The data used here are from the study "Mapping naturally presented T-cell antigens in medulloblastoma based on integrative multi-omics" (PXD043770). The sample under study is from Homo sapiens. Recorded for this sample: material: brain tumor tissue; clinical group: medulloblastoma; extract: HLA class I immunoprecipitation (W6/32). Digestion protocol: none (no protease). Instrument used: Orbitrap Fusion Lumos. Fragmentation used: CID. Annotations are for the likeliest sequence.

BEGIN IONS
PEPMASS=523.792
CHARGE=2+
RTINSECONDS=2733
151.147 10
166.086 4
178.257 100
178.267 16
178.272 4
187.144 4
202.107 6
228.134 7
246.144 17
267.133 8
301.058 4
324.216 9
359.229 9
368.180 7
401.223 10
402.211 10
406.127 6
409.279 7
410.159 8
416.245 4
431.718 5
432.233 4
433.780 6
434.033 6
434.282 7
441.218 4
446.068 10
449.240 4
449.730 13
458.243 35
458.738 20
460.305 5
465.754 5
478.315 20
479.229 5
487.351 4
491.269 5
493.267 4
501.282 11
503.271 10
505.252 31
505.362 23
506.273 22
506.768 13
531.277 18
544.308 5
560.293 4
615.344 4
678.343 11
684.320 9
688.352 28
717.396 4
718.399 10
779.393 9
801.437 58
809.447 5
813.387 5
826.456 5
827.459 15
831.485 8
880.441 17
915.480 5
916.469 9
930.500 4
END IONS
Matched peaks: [(246.144, "y2 +NL"), (359.229, "y3 +I"), (544.308, "y5 +GQ"), (615.344, "y6 +A"), (432.233, "b3 +RQF"), (503.271, "b4 +A"), (560.293, "b5 +G"), (688.352, "b6 +Q"), (801.437, "b7 +I"), (401.223, "b7(2+)"), (915.480, "b8 +N"), (458.243, "b8(2+)"), (228.134, "y2-H2O"), (449.240, "b8-H2O(2+)"), (449.730, "b8-NH3(2+)")]
Candidates, best first:
1. RQFAGQINL (near certain, 99%)
Molecular formula: C46H75N15O13
Explained intensity: 28%
Cleavages seen: 6 of 8
From protein: StAR-related lipid transfer protein 8 (STARD8, Q92502)
Location: 516-524
Organism: Homo sapiens
Observed mass: 1045.569 Da
Residues the ladder does not order: R1-F3